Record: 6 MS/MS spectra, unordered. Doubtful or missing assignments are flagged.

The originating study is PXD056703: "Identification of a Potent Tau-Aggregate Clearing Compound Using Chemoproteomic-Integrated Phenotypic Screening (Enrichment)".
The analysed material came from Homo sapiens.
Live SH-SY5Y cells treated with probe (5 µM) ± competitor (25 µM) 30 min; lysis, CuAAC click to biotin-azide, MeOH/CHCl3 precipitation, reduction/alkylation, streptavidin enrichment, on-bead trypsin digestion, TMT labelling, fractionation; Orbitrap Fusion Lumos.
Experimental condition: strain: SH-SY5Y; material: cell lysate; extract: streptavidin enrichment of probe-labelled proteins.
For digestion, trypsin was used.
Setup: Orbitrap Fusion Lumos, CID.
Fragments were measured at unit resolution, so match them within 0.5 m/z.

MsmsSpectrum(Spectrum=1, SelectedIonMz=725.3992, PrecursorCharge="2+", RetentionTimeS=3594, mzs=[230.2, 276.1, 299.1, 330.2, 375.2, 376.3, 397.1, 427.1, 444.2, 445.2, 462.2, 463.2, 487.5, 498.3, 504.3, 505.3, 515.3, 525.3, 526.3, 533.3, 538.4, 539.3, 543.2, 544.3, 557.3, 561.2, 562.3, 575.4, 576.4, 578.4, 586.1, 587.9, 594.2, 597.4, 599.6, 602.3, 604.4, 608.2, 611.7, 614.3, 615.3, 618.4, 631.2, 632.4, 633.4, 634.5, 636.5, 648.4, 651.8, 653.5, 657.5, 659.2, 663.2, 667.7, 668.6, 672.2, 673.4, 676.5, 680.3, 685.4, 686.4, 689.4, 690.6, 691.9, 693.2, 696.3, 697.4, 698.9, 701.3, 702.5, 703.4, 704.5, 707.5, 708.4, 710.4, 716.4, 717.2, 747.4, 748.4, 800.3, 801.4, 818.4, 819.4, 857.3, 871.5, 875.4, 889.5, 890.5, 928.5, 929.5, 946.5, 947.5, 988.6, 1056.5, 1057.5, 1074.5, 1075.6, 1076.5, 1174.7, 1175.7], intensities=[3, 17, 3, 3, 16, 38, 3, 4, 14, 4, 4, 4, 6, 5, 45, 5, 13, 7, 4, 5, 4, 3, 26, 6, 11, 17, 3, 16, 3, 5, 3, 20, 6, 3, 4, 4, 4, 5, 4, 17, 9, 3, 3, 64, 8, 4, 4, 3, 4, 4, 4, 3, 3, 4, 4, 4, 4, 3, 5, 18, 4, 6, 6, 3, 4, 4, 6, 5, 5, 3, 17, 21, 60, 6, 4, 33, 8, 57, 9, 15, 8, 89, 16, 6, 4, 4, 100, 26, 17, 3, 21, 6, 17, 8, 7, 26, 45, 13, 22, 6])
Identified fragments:
- y1 +K[TMT6plex], 376.3
- y2 +Q, 504.3
- y3 +A, 575.4
- y5 +DG, 747.4
- y6 +A, 818.4
- y7 +A, 889.5
- y8 +V, 988.6
- y9 +S, 1075.6
- y10 +V, 1174.7
- y10(2+), 587.9
- b2 +FQ, 276.1
- b3 +V, 375.2
- b4 +S, 462.2
- b5 +V, 561.2
- b7 +AA, 703.4
- b9 +DG, 875.4
- b10 +A, 946.5
- b11 +Q, 1074.5
- y3-18, 557.3
- y7-18, 871.5
- b4-18, 444.2
- b5-18, 543.2
- b7-18, 685.4
- b8-18, 800.3
- b9-18, 857.3
- b10-18, 928.5
- b11-18, 1056.5
- a5, 533.3
- a6, 604.4
- b6-18 or y4-18, 614.3
- y4 or b6, 632.4
- p-18(2+), 716.4
- y2 iso1, 505.3
- b5 iso1, 562.3
- y3 iso1, 576.4
- y5 iso1, 748.4
- y6 iso1, 819.4
- y7 iso1, 890.5
- b10 iso1, 947.5
- y9 iso1, 1076.5
- y10 iso1, 1175.7
Sequences that fit:
* FQVSVAADGAQK[TMT6plex]: 99%
Modifications: a TMT 6/10/11-plex tag on K12
Explained intensity: 72%
Observed mass: 1448.784 Da

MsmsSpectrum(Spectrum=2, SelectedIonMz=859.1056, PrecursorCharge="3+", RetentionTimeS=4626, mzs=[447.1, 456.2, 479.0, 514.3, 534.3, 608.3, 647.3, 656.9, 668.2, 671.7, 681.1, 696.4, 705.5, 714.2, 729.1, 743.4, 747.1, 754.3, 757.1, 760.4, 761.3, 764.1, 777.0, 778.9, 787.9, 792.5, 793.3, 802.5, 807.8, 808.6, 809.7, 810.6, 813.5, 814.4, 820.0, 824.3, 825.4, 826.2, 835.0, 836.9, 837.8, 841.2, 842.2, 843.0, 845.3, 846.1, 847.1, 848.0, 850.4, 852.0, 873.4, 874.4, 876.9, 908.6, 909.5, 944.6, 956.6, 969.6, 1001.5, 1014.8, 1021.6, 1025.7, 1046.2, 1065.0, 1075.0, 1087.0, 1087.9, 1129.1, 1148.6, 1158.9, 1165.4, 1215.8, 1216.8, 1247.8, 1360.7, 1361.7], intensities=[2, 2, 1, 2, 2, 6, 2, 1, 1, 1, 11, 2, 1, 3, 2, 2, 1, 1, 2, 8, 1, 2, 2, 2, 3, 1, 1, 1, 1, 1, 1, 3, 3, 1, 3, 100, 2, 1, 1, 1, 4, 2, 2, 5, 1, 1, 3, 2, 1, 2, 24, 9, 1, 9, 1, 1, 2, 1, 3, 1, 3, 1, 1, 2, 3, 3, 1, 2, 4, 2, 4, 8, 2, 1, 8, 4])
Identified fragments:
- y5, 447.1
- y6 +S, 534.3
- y9 +PEL, 873.4
- y10 +Q, 1001.5
- y11 +F, 1148.6
- y13 +PD, 1360.7
- y13(2+), 681.1
- y16(2+) +GSD, 810.6
- y18(2+) +PV, 908.6
- y19(2+) +K[TMT6plex], 1087.0
- b5, 760.4
- b10, 1215.8
- b10(2+), 608.3
- b13(2+) +PDF, 787.9
- b17(2+), 1021.6
- b18(2+) +S, 1065.0
- b14-18(2+), 843.0
- b5 iso1, 761.3
- y9 iso1, 874.4
- b10 iso1, 1216.8
- y13 iso1, 1361.7
Sequences that fit:
* M[Oxidation]VGVK[TMT6plex]PVGSDPDFQPELSGAGSR: 99%
Modifications: oxidation on M1 and a TMT 6/10/11-plex tag on K5
Explained intensity: 38%
Observed mass: 2574.295 Da

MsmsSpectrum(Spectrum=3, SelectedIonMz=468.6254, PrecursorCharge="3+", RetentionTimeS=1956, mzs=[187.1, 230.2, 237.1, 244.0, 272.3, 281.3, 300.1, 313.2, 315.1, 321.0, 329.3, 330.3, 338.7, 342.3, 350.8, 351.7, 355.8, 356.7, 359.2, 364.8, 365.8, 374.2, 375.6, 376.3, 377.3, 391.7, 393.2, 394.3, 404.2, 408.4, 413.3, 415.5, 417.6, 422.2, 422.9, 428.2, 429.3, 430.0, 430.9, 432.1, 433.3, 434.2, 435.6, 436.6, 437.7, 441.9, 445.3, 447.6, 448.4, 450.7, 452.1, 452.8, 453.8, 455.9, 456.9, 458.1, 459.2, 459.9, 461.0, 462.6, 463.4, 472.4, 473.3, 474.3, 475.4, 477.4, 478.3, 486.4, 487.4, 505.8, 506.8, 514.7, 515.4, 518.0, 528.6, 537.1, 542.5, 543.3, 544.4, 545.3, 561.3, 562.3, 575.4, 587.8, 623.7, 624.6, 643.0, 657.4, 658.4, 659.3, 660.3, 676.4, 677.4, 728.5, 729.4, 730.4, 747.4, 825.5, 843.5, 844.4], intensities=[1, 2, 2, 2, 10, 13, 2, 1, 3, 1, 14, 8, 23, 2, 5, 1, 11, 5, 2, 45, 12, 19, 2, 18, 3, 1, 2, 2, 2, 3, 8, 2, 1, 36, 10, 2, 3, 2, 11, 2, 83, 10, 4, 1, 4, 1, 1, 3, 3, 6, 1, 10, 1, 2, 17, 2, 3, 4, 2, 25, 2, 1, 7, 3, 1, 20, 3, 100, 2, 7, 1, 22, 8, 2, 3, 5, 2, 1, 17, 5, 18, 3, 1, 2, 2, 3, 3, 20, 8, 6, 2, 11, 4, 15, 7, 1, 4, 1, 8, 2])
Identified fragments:
- y1 +K[TMT6plex], 376.3
- y2 +G, 433.3
- y3 +Q, 561.3
- y3(2+), 281.3
- y4 +D, 676.4
- y4(2+), 338.7
- y5 +A, 747.4
- y5(2+), 374.2
- y6(2+) +L, 430.9
- b3 +[TMT6plex]-KSV, 544.4
- b4 +L, 657.4
- b4(2+), 329.3
- b5 +A, 728.5
- b5(2+), 364.8
- b6 +D, 843.5
- b6(2+), 422.2
- b7(2+) +Q, 486.4
- b5-18(2+), 355.8
- b7-18(2+), 477.4
- b8(2+) or y8-18(2+), 514.7
- p-18(3+), 462.6
- y1 iso1, 377.3
- y2 iso1, 434.2
- b3 iso1, 545.3
- y3 iso1, 562.3
- b4 iso1, 658.4
- y4 iso1, 677.4
- b6 iso1, 844.4
Sequences that fit:
* [TMT6plex]-KSVLADQGK[TMT6plex]: 70%
* K[TMT6plex]SVLADQGK[TMT6plex]: 25%
Observed mass: 1402.854 Da

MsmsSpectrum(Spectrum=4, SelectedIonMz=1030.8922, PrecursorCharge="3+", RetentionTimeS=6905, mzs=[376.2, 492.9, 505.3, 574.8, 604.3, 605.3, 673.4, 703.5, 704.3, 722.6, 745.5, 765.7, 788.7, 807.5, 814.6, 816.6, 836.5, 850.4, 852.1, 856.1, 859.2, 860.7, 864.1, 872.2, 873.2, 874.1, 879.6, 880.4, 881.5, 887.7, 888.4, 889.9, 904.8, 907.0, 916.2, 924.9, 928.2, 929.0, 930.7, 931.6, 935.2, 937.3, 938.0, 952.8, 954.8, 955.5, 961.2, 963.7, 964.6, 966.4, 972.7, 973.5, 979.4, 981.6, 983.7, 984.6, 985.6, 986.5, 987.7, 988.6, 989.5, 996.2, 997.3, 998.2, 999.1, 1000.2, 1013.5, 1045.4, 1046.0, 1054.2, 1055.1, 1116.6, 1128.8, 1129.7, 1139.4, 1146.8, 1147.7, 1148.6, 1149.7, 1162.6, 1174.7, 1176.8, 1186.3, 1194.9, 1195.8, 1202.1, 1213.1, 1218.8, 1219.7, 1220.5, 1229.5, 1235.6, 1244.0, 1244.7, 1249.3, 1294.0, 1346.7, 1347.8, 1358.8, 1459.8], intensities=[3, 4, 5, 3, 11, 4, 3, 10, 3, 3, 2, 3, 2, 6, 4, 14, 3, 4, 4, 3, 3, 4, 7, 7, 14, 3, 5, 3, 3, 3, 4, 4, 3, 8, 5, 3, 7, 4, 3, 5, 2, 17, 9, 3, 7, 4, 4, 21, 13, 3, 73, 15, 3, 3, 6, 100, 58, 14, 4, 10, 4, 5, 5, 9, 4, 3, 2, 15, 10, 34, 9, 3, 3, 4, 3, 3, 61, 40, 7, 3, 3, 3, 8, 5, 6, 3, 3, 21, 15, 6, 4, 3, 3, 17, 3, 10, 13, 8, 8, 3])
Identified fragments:
- y2 +EK[TMT6plex], 505.3
- y3 +V, 604.3
- y4 +V, 703.5
- y5 +L, 816.6
- y6 +A, 887.7
- y7 +P, 984.6
- y8 +Y, 1147.7
- y9 +A, 1218.8
- y10 +Q, 1346.7
- y11 +L, 1459.8
- y15(2+), 931.6
- b4, 745.5
- b14(2+), 873.2
- b15(2+) +Q, 937.3
- b16(2+) +A, 972.7
- b17(2+) +Y, 1054.2
- b16-18(2+), 963.7
- b22(2+) or y22-18(2+), 1294.0
- y3 iso1, 605.3
- y4 iso1, 704.3
- y7 iso1, 985.6
- y8 iso1, 1148.6
- y9 iso1, 1219.7
- y10 iso1, 1347.8
Sequences that fit:
* K[TMT6plex]EEENASVIDSAELQAYPALVVEK[TMT6plex]: 80%
* [TMT6plex]-KEEENASVIDSAELQAYPALVVEK[TMT6plex]: 15%
Observed mass: 3089.655 Da

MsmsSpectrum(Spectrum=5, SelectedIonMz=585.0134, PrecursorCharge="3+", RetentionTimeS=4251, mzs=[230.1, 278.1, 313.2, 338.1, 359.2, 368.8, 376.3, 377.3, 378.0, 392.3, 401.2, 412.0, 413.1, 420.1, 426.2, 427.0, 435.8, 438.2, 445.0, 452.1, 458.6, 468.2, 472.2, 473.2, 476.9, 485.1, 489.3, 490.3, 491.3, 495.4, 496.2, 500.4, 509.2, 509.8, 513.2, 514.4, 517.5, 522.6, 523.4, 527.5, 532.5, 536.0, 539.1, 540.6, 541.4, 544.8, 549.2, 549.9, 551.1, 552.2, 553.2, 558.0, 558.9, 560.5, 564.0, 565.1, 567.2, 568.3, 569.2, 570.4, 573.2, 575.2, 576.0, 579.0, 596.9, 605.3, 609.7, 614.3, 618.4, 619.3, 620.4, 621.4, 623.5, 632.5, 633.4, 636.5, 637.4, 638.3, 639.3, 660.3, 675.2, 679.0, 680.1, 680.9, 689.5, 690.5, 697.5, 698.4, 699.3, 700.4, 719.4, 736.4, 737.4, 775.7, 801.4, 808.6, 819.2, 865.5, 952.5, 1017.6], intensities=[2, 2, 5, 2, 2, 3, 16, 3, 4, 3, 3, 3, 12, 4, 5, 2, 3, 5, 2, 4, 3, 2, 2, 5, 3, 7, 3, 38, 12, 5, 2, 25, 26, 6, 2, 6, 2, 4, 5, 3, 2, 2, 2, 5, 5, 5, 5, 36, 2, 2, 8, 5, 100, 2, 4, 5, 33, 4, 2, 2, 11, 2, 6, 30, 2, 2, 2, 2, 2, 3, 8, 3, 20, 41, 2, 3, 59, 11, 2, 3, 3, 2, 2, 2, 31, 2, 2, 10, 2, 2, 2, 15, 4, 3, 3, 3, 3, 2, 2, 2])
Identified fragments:
- y1 +K[TMT6plex], 376.3
- y2 +N, 490.3
- y3 +F, 637.4
- y4 +V, 736.4
- y6 +SE, 952.5
- y11(2+), 698.4
- b3 +[TMT6plex]-KAA, 500.4
- b8, 1017.6
- b8(2+), 509.2
- b9(2+) +V, 558.9
- b10(2+) +F, 632.5
- b11(2+) +N, 689.5
- y3-17, 620.4
- b9-18(2+), 549.9
- b10-18(2+), 623.5
- p-18(3+), 579.0
- y1 iso1, 377.3
- y2 iso1, 491.3
- y3-17 iso1, 621.4
- y3 iso1, 638.3
- y4 iso1, 737.4
Sequences that fit:
* [TMT6plex]-KAASITSEVFNK[TMT6plex]: 80%
* K[TMT6plex]AASITSEVFNK[TMT6plex]: 15%
Observed mass: 1752.018 Da

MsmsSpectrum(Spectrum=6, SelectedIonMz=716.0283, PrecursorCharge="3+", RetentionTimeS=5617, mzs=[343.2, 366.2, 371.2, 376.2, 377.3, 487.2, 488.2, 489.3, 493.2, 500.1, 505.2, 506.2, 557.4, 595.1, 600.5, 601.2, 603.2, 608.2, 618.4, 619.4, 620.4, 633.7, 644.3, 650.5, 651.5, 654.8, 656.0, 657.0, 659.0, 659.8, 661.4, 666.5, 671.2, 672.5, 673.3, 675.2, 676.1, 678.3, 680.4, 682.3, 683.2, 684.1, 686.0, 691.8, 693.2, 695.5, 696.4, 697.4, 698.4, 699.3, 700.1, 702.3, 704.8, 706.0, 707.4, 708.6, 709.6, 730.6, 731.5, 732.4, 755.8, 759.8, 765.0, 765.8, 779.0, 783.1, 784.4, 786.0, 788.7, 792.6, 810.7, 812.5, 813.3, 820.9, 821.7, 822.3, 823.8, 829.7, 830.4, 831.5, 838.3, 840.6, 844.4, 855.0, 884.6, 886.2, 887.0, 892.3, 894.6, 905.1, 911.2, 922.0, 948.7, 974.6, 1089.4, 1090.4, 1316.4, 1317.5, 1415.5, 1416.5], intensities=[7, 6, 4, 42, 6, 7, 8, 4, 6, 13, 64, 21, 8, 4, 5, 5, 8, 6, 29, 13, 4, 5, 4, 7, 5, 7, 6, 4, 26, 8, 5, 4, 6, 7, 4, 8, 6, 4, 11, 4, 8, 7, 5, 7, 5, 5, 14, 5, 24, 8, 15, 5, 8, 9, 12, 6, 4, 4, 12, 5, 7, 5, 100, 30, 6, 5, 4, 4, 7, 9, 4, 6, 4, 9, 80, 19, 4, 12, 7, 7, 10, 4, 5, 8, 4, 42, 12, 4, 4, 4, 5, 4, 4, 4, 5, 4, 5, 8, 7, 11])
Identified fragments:
- y1 +K[TMT6plex], 376.2
- y2 +E, 505.2
- y3 +L, 618.4
- y4 +I, 731.5
- b3 +VNE, 343.2
- b14, 1316.4
- b14(2+), 659.0
- b15 +V, 1415.5
- b16(2+) +I, 765.0
- b17(2+) +L, 821.7
- b18(2+) +E, 886.2
- y2-17, 488.2
- y1 iso1, 377.3
- y2 iso1, 506.2
- y3 iso1, 619.4
- y4 iso1, 732.4
Sequences that fit:
* VNEASGDGDGEDAVVILEK[TMT6plex]: 99%
Modifications: a TMT 6/10/11-plex tag on K19
Explained intensity: 44%
Observed mass: 2145.063 Da